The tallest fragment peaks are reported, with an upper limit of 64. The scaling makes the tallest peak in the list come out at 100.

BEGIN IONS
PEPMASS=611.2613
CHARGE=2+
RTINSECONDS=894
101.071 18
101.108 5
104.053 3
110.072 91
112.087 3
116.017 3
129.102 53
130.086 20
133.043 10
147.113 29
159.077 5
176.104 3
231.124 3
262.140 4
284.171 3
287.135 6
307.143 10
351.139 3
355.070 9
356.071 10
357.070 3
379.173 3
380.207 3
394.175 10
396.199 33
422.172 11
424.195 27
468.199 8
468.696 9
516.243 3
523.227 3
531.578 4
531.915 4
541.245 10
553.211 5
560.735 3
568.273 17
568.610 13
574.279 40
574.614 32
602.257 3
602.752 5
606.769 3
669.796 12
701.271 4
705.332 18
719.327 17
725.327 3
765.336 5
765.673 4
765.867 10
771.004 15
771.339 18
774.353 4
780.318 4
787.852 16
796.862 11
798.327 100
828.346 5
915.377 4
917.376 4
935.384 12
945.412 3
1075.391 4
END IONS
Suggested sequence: TGQHPC(cam)FSC(cam)K
Assignment confidence: confident, 99%
PTMs: carbamidomethylation on C6 and carbamidomethylation on C9 | Elemental formula: C50H76N16O16S2 | Error: +1.1 ppm | From protein: Histone-lysine N-methyltransferase NSD3 (NSD3, Q9BZ95) | Organism: Homo sapiens | Observed mass: 1220.508 Da | Residues whose order the peaks leave open: none
Annotation: y6 798.33, Imm-H 110.07, y1-18 129.10, a4 396.20, y1 147.11, b4 424.20, y1-17 130.09, Imm-Q 101.07, y7 935.38, y4 541.25, y2 307.14, Imm-C(cam) 133.04, y3 394.18, y7^2 M+1 468.70, y7^2 468.20, b3 287.14, p-17^2 602.75, b7 828.35, Imm-K 101.11, b2 159.08, y6-18 780.32, y7-18 917.38, b8 915.38, y5 701.27, y4-18 523.23, p-18^2 602.26, y5^2 351.14, y9^2 560.74

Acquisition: Sample organism: Homo sapiens. The protease used was trypsin. Fragmentation mode: HCD.